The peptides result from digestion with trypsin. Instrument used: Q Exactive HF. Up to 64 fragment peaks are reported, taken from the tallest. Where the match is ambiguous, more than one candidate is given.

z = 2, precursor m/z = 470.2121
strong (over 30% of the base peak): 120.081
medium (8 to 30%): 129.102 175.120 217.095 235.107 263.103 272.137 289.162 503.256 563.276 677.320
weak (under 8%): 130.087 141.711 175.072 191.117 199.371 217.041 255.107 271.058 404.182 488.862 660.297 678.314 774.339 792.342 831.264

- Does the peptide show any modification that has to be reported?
  No, nothing to report.

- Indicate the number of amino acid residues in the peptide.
  8 residues long.

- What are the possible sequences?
  FDSSVDRN
Assignment confidence: firm
Close rivals: -

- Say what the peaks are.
  120.081 is immonium F, 677.320 is y6, 235.107 is a2, 263.103 is b2, 289.162 is y2, 503.256 is y4, 272.137 is y2-NH3, 792.342 is y7, 660.297 is y6-NH3, 404.182 is y3, 774.339 is y7-H2O, 175.072 is internal SS

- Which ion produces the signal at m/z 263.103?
  The annotation at m/z 263.103 is b2, which stands for the first 2 residues (FD), charge 1+.

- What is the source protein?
  FK506-binding protein 1A (fpr1A, Q4WLV6, Aspergillus fumigatus), residues 37 to 44; it is shared, with other genes numbering 3.

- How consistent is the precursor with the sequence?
  Referenced to the computed m/z of 470.2120, the error is +0.3 ppm.